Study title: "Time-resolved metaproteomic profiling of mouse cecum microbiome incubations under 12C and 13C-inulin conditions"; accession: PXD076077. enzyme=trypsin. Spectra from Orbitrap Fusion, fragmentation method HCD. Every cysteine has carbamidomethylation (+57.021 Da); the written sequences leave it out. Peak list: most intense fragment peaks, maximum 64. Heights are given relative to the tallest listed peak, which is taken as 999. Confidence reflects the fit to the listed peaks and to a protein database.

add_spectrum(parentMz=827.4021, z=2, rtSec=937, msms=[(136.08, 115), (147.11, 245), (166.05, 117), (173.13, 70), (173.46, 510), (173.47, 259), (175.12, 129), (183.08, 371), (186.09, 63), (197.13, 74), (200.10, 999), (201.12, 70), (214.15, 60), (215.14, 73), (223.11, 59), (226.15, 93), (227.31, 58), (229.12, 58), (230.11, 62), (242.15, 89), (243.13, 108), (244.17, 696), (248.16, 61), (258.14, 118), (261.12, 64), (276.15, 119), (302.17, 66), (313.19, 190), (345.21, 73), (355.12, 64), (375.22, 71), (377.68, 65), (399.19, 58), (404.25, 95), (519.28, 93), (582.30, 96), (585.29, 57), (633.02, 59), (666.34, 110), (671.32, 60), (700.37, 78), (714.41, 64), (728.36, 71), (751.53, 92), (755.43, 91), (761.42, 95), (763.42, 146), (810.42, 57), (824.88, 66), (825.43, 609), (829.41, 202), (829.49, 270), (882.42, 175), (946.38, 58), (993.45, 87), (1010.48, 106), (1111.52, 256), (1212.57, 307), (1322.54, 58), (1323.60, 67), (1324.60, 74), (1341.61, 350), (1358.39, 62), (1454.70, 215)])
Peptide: AQIETTQSEFDKEK (near certain)
Modifications: none | Elemental formula: C70H112N18O28 | Calculated mass: 1652.7893 Da | Cleavages seen: 11 of 13 | Observed mass: 1652.790 Da
Fragment annotation: 147.11 y(1), 183.08 b(2)-NH3, 200.10 b(2), 214.15 QI-CO internal, 215.14 IE-CO internal, 230.11 TQ internal, 242.15 QI internal, 243.13 IE internal, 258.14 y(2)-H2O, 276.15 y(2), 313.19 b(3), 404.25 y(3), 519.28 y(4), 666.34 y(5), 671.32 y(11)++, 882.42 y(7), 993.45 y(8)-NH3, 1010.48 y(8), 1111.52 y(9), 1212.57 y(10), 1323.60 y(11)-H2O, 1324.60 y(11)-NH3, 1341.61 y(11), 1454.70 y(12)